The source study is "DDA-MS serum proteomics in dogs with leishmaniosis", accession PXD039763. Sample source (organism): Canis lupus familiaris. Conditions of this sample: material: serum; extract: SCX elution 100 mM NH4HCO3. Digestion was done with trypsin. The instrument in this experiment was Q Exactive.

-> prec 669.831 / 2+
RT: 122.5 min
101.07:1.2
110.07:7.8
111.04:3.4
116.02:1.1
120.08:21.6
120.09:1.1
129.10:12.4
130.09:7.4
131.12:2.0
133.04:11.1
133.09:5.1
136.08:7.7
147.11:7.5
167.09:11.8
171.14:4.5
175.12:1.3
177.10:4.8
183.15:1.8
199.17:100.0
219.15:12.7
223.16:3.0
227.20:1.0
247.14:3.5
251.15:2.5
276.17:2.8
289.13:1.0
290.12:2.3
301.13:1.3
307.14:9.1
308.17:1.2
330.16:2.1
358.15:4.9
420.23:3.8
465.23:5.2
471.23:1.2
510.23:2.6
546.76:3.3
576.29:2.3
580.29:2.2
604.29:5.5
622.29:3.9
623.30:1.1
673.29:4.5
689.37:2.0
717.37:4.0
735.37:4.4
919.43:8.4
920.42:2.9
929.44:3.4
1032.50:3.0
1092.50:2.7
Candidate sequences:
1. FVYH[+57.0215]LSDLC[+57.0215]K, fairly confident, 90%
Modifications: carbamidomethylation on H4 and carbamidomethylation on C9 | Chemical formula: C61H91N15O17S | Intensity explained: 48% | Backbone bonds with an ion: 7 of 9 | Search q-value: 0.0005 | Protein: Joining chain of multimeric IgA and IgM (JCHAIN, A0A8C0Q3V1) | Species: Canis lupus | Precursor neutral mass: 1337.647 Da | Stretches of unproven order: F1-V2, S6-D7
Fragment annotation:
110.07 imm(H)
120.08 imm(F)
129.10 y1-H2O
130.09 y1-NH3
133.04 imm(C(cam))
136.08 imm(Y)
147.11 y1
219.15 a2
247.14 b2
289.13 y2-H2O
290.12 y2-NH3
307.14 y2
420.23 y3
465.23 y7^2
471.23 internal YH[+57.0215]L
510.23 internal H[+57.0215]LSD
546.76 y8^2
576.29 a4
604.29 b4
622.29 y5
717.37 b5
735.37 y6
919.43 b7
929.44 y7
1032.50 b8
1092.50 y8